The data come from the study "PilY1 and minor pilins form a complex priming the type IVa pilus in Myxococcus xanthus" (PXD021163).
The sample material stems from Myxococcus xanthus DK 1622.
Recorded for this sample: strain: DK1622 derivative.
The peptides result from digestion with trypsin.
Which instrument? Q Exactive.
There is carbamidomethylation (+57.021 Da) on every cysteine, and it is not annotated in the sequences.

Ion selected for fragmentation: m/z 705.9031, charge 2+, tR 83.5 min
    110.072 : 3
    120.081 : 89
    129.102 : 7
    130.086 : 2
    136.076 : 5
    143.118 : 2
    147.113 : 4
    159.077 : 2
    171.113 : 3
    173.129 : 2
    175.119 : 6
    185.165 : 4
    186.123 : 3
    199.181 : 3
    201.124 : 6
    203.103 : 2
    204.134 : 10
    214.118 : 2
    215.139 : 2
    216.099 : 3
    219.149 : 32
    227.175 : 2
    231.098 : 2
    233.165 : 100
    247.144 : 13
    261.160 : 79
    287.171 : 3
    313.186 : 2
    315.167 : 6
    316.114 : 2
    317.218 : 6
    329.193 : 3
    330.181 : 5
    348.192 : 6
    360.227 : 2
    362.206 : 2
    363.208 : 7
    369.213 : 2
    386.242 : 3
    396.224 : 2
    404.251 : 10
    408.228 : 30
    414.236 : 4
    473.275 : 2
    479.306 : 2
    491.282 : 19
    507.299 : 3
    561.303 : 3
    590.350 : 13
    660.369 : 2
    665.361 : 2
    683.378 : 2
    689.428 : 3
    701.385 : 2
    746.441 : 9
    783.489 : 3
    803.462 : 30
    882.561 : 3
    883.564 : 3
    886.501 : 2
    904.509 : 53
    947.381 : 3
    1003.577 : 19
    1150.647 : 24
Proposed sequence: FIFVTGGVVSSLGK
Confidence: 99%
Other candidates: none close
Chemical formula: C67H107N15O18 | Precursor mass error: -0.1 ppm | Bonds covered: 11 of 13 | Source protein: CTP synthase (pyrG, Q1DDB7) | Location: 8-21 | Species: Myxococcus xanthus | Residues whose order the peaks leave open: F1-I2, G7-V8
Ion assignments: y1 = 147.113; y2 = 204.134; y3 = 317.218; y4 = 404.251; y5 = 491.282; y6 = 590.350; y8 = 746.441; y9 = 803.462; y10 = 904.509; y11 = 1003.577; y12 = 1150.647; b2 = 261.160; b3 = 408.228; b4 = 507.299; b6 = 665.361; y1-18 = 129.102; y1-17 = 130.086; y2-18 = 186.123; y4-18 = 386.242; y5-18 = 473.275; y10-18 = 886.501; a2 = 233.165; int(LG-28) = 143.118; int(TG) = 159.077; int(LG) = 171.113; int(VT-28) = 173.129; int(VT) = 201.124; int(GGV) = 214.118; int(TGG) = 216.099; int(FV-28) = 219.149; int(FV) = 247.144; int(GGVV) = 313.186; int(VTGG) = 315.167; int(FVT-18) = 330.181; int(FVT) = 348.192; int(IFV) = 360.227; immonium F = 120.081